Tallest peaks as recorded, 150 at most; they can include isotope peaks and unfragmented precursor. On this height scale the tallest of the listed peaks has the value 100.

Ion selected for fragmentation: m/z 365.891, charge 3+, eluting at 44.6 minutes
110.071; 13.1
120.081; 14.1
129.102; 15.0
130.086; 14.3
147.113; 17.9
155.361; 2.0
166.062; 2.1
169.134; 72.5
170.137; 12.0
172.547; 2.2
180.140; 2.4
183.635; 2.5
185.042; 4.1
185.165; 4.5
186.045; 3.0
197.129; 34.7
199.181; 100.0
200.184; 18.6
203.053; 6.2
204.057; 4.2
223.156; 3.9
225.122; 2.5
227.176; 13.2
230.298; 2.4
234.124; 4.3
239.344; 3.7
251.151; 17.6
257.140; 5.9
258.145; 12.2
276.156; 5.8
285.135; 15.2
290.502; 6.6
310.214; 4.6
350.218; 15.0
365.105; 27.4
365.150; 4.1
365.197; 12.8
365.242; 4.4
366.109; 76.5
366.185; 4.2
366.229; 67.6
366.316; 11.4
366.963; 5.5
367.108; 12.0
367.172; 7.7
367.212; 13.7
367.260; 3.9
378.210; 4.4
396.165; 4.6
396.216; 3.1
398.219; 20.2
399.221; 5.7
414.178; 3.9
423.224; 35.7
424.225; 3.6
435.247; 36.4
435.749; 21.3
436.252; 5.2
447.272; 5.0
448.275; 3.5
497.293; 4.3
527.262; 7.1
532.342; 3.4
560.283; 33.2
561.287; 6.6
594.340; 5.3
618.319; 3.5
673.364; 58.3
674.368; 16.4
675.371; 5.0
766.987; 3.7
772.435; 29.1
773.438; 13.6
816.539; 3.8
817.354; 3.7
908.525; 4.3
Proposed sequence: LLPVLHFEK (99%)
Formula: C54H86N12O12 | Explained intensity: 69% | Backbone bonds with an ion: 7 of 8 | Protein's organism: Homo sapiens | Observed mass: 1094.651 Da | Order not fixed by the main ion series: none
Ion assignments:
Imm-H 110.07
Imm-F 120.08
y1-H2O 129.10
y1-NH3 130.09
y1 147.11
int PV-CO 169.13
int PV-CO M+1 170.14
int PV 197.13
a2 199.18
a2 M+1 200.18
int LH-CO 223.16
b2 227.18
int LH 251.15
int HF-CO 257.14
y2-H2O 258.15
y2 276.16
int HF 285.14
y7+++ 290.50
int LPV 310.21
int VLH 350.22
y6-NH3++ 378.21
int HFE-H2O 396.17
int LHF 398.22
int LHF M+1 399.22
int HFE 414.18
y3 423.22
y3 M+1 424.23
y7++ 435.25
y7++ M+1 435.75
y7++ M+2 436.25
int PVLH 447.27
int LHFE 527.26
y4 560.28
y4 M+1 561.29
int PVLHF 594.34
y5 673.36
y5 M+1 674.37
y5 M+2 675.37
y6 772.44
y6 M+1 773.44

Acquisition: organism=Homo sapiens. The spectra were recorded with HCD fragmentation.